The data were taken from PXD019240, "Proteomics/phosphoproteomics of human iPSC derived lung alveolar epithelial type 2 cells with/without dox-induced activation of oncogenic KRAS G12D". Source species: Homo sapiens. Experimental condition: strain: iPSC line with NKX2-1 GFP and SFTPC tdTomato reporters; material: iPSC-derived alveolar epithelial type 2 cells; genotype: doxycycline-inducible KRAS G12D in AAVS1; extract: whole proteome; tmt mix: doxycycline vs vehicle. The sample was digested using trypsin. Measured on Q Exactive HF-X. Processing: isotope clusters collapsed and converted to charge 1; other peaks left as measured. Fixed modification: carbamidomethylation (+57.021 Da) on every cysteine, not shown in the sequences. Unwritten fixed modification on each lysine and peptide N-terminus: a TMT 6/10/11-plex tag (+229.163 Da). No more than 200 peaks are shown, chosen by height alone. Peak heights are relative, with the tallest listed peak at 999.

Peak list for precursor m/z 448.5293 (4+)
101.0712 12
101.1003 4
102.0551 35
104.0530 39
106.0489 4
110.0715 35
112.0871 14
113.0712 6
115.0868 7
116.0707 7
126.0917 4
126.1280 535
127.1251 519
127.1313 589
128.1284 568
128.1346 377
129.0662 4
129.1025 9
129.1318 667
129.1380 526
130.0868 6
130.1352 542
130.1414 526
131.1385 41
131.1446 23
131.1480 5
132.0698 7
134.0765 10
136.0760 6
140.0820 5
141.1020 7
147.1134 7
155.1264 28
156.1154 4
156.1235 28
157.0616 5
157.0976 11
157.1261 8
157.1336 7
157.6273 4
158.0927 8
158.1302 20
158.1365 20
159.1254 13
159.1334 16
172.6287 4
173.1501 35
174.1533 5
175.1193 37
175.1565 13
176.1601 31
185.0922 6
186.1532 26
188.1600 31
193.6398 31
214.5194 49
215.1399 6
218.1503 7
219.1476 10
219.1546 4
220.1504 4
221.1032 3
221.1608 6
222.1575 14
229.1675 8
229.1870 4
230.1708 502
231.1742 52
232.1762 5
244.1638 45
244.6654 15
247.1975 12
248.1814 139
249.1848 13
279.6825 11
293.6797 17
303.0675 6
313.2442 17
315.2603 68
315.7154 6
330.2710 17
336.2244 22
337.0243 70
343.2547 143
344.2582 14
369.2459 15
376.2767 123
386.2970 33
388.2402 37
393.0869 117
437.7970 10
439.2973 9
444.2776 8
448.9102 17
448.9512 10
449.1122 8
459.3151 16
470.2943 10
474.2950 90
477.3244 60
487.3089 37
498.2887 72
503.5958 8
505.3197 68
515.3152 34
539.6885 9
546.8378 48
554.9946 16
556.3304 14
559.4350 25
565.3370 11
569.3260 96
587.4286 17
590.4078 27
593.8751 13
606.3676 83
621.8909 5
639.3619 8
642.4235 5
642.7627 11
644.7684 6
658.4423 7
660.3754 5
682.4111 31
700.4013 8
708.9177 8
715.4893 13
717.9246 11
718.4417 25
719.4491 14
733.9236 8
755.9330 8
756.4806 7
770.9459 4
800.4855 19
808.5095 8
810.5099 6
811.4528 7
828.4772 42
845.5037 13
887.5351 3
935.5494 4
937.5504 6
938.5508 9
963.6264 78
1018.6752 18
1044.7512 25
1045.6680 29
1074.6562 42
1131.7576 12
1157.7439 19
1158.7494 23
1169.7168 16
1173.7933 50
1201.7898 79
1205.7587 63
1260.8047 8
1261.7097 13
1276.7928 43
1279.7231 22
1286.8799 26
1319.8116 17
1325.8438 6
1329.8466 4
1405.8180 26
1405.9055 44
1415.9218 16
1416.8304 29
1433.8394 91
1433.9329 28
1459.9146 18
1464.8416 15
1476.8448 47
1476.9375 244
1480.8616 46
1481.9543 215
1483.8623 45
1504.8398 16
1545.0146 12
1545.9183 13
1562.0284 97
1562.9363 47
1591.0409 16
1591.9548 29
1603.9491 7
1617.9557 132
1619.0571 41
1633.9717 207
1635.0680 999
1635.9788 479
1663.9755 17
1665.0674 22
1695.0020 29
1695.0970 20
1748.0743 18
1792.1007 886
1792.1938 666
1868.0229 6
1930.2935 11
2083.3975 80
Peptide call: REALEKTEK
Assignment confidence: fairly confident
Mods: only the fixed ones | Formula: C70[13C]12H142N17[15N]3O23 | Theoretical neutral mass: 1790.0870 Da | Error: +0.6 ppm | Explained intensity: 48% | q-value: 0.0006 | Source protein: Alpha-actinin-4 (ACTN4, O43707) | Residues: 513-521 | Precursor neutral mass: 1790.088 Da | Residues whose order the peaks leave open: none
Marked peaks:
m/z 102.0551: immonium E
m/z 112.0871: immonium R-NH3
m/z 126.1280: reporter ion
m/z 127.1251: reporter ion
m/z 127.1313: reporter ion
m/z 128.1284: reporter ion
m/z 128.1346: reporter ion
m/z 129.1318: reporter ion
m/z 129.1380: reporter ion
m/z 130.1352: reporter ion
m/z 130.1414: reporter ion
m/z 131.1385: reporter ion
m/z 131.1446: reporter ion
m/z 131.1480: reporter ion
m/z 193.6398: b1²⁺
m/z 230.1708: tag ion
m/z 231.1742: tag ion isotope
m/z 232.1762: tag ion 2nd isotope
m/z 293.6797: b3²⁺
m/z 376.2767: y1
m/z 444.2776: precursor-NH3⁴⁺
m/z 487.3089: y2-H2O
m/z 498.2887: b2-NH3
m/z 505.3197: y2
m/z 515.3152: b2
m/z 546.8378: y5²⁺
m/z 569.3260: b3-NH3
m/z 606.3676: y3
m/z 682.4111: b4-NH3
m/z 800.4855: a5
m/z 811.4528: b5-NH3
m/z 828.4772: b5
m/z 963.6264: y4
m/z 1074.6562: y5-H2O
m/z 1205.7587: y6
m/z 1276.7928: y7